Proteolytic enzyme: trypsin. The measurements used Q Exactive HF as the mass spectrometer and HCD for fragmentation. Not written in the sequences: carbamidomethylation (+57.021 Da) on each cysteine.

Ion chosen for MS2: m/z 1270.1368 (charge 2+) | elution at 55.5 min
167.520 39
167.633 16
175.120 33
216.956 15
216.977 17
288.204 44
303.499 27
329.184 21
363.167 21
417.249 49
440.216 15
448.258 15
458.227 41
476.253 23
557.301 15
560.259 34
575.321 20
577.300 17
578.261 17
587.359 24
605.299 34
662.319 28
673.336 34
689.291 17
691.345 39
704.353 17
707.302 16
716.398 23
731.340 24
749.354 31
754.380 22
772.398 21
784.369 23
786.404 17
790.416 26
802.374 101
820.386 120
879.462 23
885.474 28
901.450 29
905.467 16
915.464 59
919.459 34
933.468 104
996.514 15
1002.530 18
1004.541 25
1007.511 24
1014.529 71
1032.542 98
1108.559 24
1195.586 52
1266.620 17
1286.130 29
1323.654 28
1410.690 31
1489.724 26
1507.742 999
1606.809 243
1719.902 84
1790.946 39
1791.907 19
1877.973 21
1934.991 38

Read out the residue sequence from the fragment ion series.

With m/z 1270.1368 and charge 2+, the precursor has a neutral mass of 2538.259 Da.

Start at 19.018 (water plus a proton) and follow the y series from the C-terminus:
y1 175.120: +156.102 = R
y2 288.204: +113.084 = L/I
y3 417.249: +129.045 = E
y5 587.359: +170.110 = possibly A + V, or G + L/I
y6 716.398: +129.039 = E
y7 879.462: +163.064 = Y
y 1007.511: +128.049 = possibly Q, or A + G
y 1108.559: +101.048 = T
y 1195.586: +87.027 = S
y 1266.620: +71.034 = A
y 1323.654: +57.034 = G
y 1410.690: +87.036 = S
y 1507.742: +97.052 = P
y 1606.809: +99.067 = V
y 1719.902: +113.093 = L/I
y 1790.946: +71.044 = A
y 1877.973: +87.027 = S
y 1934.991: +57.018 = G
Delta mass, final y ion to intact peptide (MH+): 604.28 = a gap, left open

The b-ion series, read from the N-terminus, with a start of 1.007 (one proton):
b 458.227: +457.220 = a gap, left open
b 605.299: +147.072 = F
b 662.319: +57.020 = G
b 749.354: +87.035 = S
b 820.386: +71.032 = A
b 933.468: +113.082 = L/I
b 1032.542: +99.074 = V

Sequence with mass gaps: <gap 457.220>FGSALVPSGAST<gap 128.049>YE<gap 170.110>ELR. I and L are not distinguished.

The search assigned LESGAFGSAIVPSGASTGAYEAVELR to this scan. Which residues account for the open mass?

- LESGA: calculated 457.217, observed 457.220
- GA: calculated 128.059, observed 128.049
- AV: calculated 170.106, observed 170.110
The whole peptide comes to 2538.260 Da, against 2538.259 measured.

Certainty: confident
What each peak is:
| m/z | ion |
|---|---|
| 175.120 | y1 |
| 288.204 | y2 |
| 417.249 | y3 |
| 587.359 | y5 |
| 716.398 | y6 |
| 879.462 | y7 |
| 1007.511 | y9 |
| 1108.559 | y10 |
| 1195.586 | y11 |
| 1266.620 | y12 |
| 1323.654 | y13 |
| 1410.690 | y14 |
| 1507.742 | y15 |
| 754.380 | y15++ |
| 1606.809 | y16 |
| 1719.902 | y17 |
| 1790.946 | y18 |
| 1877.973 | y19 |
| 1934.991 | y20 |
| 458.227 | b5 |
| 605.299 | b6 |
| 662.319 | b7 |
| 749.354 | b8 |
| 820.386 | b9 |
| 933.468 | b10 |
| 1032.542 | b11 |
| 1489.724 | y15-H2O |
| 440.216 | b5-H2O |
| 731.340 | b8-H2O |
| 802.374 | b9-H2O |
| 915.464 | b10-H2O |
| 1014.529 | b11-H2O |
| 577.300 | a6 |
| 1004.541 | a11 |
| 329.184 | GSAI internal |
| 363.167 | SGAF internal |